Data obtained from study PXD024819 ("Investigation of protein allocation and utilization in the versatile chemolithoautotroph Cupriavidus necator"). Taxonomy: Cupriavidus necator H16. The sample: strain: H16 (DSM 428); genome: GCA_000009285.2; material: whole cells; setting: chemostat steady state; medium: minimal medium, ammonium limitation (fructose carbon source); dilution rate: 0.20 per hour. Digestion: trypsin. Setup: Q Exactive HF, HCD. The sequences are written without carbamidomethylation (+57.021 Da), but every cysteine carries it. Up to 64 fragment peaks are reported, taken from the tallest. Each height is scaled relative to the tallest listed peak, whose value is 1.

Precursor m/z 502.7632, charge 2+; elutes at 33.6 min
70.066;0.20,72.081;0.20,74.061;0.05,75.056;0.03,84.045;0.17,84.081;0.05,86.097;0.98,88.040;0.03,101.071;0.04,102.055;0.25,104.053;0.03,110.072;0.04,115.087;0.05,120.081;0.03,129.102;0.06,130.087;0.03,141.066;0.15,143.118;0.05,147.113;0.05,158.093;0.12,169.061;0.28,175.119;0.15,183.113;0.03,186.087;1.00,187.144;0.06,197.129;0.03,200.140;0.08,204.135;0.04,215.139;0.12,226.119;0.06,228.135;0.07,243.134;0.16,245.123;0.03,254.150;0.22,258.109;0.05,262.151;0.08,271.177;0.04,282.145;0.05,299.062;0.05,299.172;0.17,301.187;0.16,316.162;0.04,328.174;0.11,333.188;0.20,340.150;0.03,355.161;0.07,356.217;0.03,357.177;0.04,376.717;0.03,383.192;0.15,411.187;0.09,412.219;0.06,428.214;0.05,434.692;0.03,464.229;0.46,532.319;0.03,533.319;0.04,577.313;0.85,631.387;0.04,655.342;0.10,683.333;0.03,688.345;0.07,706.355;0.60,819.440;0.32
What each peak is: 175.12 [y1]; 262.15 [y2]; 333.19 [y3]; 464.23 [y4]; 577.31 [y5]; 706.36 [y6]; 819.44 [y7]; 186.09 [b2]; 299.17 [b3]; 428.21 [b4]; 245.12 [y2-NH3]; 316.16 [y3-NH3]; 688.35 [y6-H2O]; 169.06 [b2-NH3]; 282.15 [b3-NH3]; 411.19 [b4-NH3]; 158.09 [a2]; 271.18 [a3]; 200.14 [int. NL-CO]; 215.14 [int. LE-CO]; 228.14 [int. NL]; 243.13 [int. LE]; 356.22 [int. LEL]; 357.18 [int. NLE]; 84.05 [Imm-E-H2O]; 86.10 [Imm-L/I]; 102.06 [Imm-E]; 104.05 [Imm-M]
Top candidate: ANLELMASR
ID confidence: very high
PTMs: none
Molecular formula: C41H73N13O14S
Monoisotopic mass: 1003.5121 Da
Precursor error: -0.2 ppm
From protein: Glutathione S-transferase (H16_A1103, Q0KCM7)
Protein positions: 203-211
Organism: Cupriavidus necator
Observed mass: 1003.512 Da
Order taken from the database: A1-N2